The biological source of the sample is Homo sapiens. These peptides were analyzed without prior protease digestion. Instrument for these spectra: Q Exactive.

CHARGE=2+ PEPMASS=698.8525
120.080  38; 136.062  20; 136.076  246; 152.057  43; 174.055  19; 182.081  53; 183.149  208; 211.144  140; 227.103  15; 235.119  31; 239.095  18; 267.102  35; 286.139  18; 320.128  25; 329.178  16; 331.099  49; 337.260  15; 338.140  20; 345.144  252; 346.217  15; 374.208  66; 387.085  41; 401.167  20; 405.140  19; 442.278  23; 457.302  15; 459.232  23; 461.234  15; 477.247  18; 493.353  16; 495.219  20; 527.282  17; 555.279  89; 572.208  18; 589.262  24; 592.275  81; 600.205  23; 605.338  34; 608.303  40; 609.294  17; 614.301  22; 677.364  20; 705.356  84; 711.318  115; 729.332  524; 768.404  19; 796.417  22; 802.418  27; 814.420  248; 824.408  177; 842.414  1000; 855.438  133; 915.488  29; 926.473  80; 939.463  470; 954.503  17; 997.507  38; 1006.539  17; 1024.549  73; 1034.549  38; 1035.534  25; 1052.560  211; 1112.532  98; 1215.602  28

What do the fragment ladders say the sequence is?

The uncharged mass of the precursor at m/z 698.8525 (2+) is 1395.690 Da.

y ladder (C-terminus first), start = water + proton (19.018):
y1 182.081: +163.063 = Y
y2 345.144: +163.063 = Y
y4 555.279: +210.135 = tentatively L/I + P, order unknown
MH+ minus the last y ion: 841.42 = residues left unassigned

b ladder (N-terminus first), start = proton (1.007):
b2 235.119: +234.112 = tentatively A + Y, or F + S, or H + P, order unknown
b4 477.247: +242.128 = tentatively E + L/I, or K + N, order unknown
b5 614.301: +137.054 = H
b6 729.332: +115.031 = D
b7 842.414: +113.082 = L/I
b8 939.463: +97.049 = P
b9 1052.560: +113.097 = L/I
What is left from the last b ion to MH+ less water: 326.13 = a gap consistent with Y + Y

What the steps support is <234.112><242.128>HDLPLYY; they leave the rest open. Any L could be I.

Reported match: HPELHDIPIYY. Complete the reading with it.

234.112 = HP (calculated 234.112)
242.128 = EL (calculated 242.127)
Calculated mass 1395.682 Da; observed 1395.690 Da.

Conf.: almost certain
Peak assignments: 136.076 imm(Y), 182.081 y1, 183.149 IP-CO internal, 211.144 IP internal, 227.103 PE internal, 235.119 b2, 345.144 y2, 374.208 PIY internal, 459.232 b4-H2O, 461.234 b8-H2O²⁺, 477.247 b4, 495.219 ELHD internal, 555.279 y4, 592.275 PELHD internal, 608.303 b10²⁺, 614.301 b5, 705.356 PELHDI internal, 711.318 b6-H2O, 729.332 b6, 814.420 a7, 824.408 b7-H2O, 842.414 b7, 939.463 b8, 1034.549 b9-H2O, 1052.560 b9, 1215.602 b10